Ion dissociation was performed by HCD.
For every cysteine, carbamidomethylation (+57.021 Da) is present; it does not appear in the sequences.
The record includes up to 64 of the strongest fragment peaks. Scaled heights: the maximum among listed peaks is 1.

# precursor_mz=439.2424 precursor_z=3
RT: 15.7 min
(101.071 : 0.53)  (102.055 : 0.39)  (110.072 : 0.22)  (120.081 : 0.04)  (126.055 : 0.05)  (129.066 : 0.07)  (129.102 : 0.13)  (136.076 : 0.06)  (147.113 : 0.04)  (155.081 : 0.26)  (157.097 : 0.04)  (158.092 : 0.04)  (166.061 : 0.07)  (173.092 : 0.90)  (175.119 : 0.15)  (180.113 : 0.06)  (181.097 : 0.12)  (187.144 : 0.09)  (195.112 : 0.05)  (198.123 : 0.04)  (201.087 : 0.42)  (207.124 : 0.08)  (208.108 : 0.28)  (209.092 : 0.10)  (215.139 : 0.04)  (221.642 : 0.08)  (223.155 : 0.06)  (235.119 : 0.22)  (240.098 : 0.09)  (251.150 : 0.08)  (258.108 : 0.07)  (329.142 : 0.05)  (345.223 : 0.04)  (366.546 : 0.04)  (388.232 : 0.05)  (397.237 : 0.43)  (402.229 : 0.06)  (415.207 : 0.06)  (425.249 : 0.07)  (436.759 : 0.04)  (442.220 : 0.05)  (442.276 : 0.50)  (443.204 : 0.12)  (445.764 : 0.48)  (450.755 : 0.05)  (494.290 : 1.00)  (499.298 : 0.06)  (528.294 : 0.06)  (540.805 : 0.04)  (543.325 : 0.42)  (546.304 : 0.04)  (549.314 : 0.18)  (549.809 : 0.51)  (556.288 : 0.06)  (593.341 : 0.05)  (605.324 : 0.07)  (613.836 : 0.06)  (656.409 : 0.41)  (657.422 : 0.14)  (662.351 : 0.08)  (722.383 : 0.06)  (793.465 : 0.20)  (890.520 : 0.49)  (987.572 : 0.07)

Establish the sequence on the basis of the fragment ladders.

Precursor neutral mass is 1314.705 Da (m/z 439.2424, charge state 3+).

y ions, from the C-terminus, starting at water plus a proton (19.018):
y1 175.119: +156.101 = R
y3 345.223: +170.104 = possibly A + V, or G + L/I
y4 442.276: +97.053 = P
y5 543.325: +101.049 = T
y6 656.409: +113.084 = L/I
y7 793.465: +137.056 = H
y8 890.520: +97.055 = P
y9 987.572: +97.052 = P
What remains between the final y ion and the whole peptide (MH+)? 328.14 = an unread stretch

From a start of one proton (1.007), the b ions read from the N-terminal end:
b2 201.087: +200.080 = possibly A + E
b3 329.142: +128.055 = Q

Combined: [200.080 Da]QPPHLTP[170.104 Da]R. These steps give only the mass of each gap. Each L may be isoleucine.

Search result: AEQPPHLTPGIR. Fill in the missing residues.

200.080 Da is AE, whose residues add up to 200.080.
170.104 Da is GI, whose residues add up to 170.106.
Calculated mass 1314.704 Da; observed 1314.705 Da.

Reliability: confident, 99%
Peak assignments: 175.119 y1; 345.223 y3; 442.276 y4; 221.642 y4 2+; 543.325 y5; 656.409 y6; 793.465 y7; 397.237 y7 2+; 890.520 y8; 445.764 y8 2+; 987.572 y9; 494.290 y9 2+; 201.087 b2; 329.142 b3; 158.092 y1-NH3; 425.249 y4-NH3; 388.232 y7-H2O 2+; 436.759 y8-H2O 2+; 549.314 y10-H2O 2+; 549.809 y10-NH3 2+; 613.836 y11-H2O 2+; 173.092 a2; 155.081 int PG; 187.144 int LT-CO; 195.112 int PP; 207.124 int PH-CO; 215.139 int LT; 223.155 int HL-CO; 235.119 int PH; 240.098 int EQ-H2O; 251.150 int HL; 258.108 int EQ; 546.304 int PPHLT; 101.071 imm Q; 102.055 imm E; 110.072 imm H